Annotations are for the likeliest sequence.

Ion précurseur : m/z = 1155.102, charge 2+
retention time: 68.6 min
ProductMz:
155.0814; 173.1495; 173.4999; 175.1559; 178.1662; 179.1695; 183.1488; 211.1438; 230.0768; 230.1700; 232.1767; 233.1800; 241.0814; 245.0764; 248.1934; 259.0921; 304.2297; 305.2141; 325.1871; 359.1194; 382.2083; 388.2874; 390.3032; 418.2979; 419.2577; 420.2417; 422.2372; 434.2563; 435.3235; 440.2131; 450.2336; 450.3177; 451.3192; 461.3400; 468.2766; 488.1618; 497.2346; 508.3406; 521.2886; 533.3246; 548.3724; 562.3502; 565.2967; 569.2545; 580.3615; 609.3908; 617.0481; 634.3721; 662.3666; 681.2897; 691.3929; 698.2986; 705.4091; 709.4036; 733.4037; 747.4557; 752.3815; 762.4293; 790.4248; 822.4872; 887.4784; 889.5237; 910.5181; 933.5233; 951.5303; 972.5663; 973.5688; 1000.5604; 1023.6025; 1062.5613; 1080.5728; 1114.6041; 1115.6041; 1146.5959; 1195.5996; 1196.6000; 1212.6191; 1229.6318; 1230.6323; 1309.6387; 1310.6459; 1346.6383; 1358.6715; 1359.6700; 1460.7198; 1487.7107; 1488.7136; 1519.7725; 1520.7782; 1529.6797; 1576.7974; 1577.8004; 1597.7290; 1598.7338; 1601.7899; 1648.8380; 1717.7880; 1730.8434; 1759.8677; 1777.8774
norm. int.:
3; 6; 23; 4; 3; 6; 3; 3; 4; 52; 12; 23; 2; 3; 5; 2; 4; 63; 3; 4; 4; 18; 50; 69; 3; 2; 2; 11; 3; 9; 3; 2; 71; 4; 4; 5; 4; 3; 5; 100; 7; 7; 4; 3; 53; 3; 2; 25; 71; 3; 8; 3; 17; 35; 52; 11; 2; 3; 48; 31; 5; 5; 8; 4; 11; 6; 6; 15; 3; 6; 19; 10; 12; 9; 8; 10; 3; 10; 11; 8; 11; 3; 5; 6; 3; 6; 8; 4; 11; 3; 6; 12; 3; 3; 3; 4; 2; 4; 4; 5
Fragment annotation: y1 +K[TMTpro] (451.3192), y2 +E (580.3615), y3 +E (709.4036), y4 +L (822.4872), y5 +E (951.5303), y6 +E (1080.5728), y7 +D (1195.5996), y8 +N (1309.6387), y10 +PL (1519.7725), y11 +G (1576.7974), b1 +[TMTpro]-I (418.2979), b2 +D (533.3246), b3 +E (662.3666), b4 +A (733.4037), b5 +G (790.4248), b6 +P (887.4784), b7 +L (1000.5604), b8 +N (1114.6041), b9 +D (1229.6318), b10 +E (1358.6715), b11 +E (1487.7107), y2-H2O (562.3502), y3-H2O (691.3929), y5-H2O (933.5233), y6-H2O (1062.5613), y13-NH3 (1759.8677), a1 (390.3032), a3 (634.3721), a4 (705.4091), a5 (762.4293), a7 (972.5663), p-NH3²⁺ (1146.5959), GP internal (155.0814), PL-CO internal (183.1488), PL internal (211.1438), ND internal (230.0768), EE-H2O internal (241.0814), DE internal (245.0764), EE internal (259.0921), PLN internal (325.1871), NDE internal (359.1194), GPLN internal (382.2083), PLND internal (440.2131), NDEE internal (488.1618), PLNDE internal (569.2545), PLNDEE internal (698.2986), intact tag (305.2141), a7 isotope (973.5688), b8 isotope (1115.6041), y7 isotope (1196.6000), b9 isotope (1230.6323), y8 isotope (1310.6459), b10 isotope (1359.6700), b11 isotope (1488.7136)
Peptide call: [TMTpro]-IDEAGPLNDEELEEK[TMTpro] [near certain, 99%]
Modified residues: a TMTpro tag on the N-terminus and a TMTpro tag on K15
Chemical formula: C87[13C]14H163N19[15N]4O37
Calculated monoisotopic mass: 2308.1931 Da
Explained intensity: 75%
Cleavages seen: 14 of 14
Taxon: Rattus norvegicus
Residues whose order the peaks leave open: none

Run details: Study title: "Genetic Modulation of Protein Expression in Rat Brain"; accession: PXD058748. Taxonomy: Rattus norvegicus. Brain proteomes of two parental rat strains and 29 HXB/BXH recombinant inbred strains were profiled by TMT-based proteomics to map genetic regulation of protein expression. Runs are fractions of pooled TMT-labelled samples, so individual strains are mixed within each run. The sample: material: whole brain. Digest: trypsin. Instrument used: Orbitrap Fusion. Fragmentation used: HCD.